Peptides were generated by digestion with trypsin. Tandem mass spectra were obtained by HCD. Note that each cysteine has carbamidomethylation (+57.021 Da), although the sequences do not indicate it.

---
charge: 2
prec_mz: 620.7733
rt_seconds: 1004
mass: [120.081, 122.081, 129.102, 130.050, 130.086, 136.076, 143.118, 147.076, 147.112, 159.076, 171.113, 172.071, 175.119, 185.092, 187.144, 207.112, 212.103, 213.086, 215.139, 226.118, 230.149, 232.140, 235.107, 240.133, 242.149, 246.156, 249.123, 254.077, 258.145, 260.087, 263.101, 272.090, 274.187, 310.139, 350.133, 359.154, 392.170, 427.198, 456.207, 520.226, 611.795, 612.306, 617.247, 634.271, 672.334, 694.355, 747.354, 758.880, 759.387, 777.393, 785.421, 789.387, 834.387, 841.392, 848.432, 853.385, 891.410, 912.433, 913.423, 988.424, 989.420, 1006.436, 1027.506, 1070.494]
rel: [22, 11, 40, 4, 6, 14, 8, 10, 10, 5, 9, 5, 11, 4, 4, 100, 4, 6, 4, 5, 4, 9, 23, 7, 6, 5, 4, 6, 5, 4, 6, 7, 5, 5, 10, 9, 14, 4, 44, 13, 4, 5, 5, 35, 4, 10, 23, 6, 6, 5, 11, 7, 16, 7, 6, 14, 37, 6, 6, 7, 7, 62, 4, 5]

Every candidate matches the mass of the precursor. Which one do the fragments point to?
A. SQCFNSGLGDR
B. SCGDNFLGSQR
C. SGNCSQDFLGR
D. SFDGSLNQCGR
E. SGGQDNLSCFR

D

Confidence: confident
Peaks accounted for: 175.119 is y1 +R, 232.140 is y2 +G, 392.170 is y3 +C, 520.226 is y4 +Q, 634.271 is y5 +N, 747.354 is y6 +L, 834.387 is y7 +S, 891.410 is y8 +G, 1006.436 is y9 +D, 235.107 is b2 +SF, 350.133 is b3 +D, 617.247 is y5-NH3, 988.424 is y9-H2O, 207.112 is a2, 240.133 is internal GSL-H2O, 258.145 is internal GSL, 260.087 is internal DGS, 263.101 is internal FD, 120.081 is imm F, 989.420 is y9-H2O+i